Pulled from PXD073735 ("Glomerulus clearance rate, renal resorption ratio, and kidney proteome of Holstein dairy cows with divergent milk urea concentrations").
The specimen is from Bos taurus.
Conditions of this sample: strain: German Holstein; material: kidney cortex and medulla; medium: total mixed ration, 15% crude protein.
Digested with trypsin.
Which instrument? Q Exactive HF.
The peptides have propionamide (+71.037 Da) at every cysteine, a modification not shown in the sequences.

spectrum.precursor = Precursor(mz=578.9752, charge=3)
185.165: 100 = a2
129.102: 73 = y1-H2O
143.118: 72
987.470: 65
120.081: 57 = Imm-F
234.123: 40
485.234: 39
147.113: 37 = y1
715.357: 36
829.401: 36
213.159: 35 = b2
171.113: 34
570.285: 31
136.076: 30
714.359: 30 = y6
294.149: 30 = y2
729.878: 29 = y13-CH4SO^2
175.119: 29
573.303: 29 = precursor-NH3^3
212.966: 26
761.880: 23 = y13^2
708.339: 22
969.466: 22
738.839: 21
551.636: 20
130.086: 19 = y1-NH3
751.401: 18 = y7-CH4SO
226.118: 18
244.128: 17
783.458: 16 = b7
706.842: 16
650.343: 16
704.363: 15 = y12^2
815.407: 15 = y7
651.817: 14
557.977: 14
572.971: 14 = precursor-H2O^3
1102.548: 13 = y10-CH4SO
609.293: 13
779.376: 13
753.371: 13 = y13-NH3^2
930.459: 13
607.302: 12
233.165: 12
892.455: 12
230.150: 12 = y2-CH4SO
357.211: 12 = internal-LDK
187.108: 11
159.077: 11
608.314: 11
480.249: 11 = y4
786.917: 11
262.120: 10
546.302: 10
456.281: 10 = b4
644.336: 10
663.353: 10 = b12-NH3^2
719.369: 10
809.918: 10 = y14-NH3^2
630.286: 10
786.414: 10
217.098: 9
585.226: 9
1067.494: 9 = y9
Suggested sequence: VLDKIVDHTSFSVM[Oxidation]K 99%
Mods: oxidation on M14 | Chemical formula: C77H127N19O24S | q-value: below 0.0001 | Measured neutral mass: 1733.904 Da | Order not fixed by the main ion series: V1-L2, I5-V6, S10-F11, S12-V13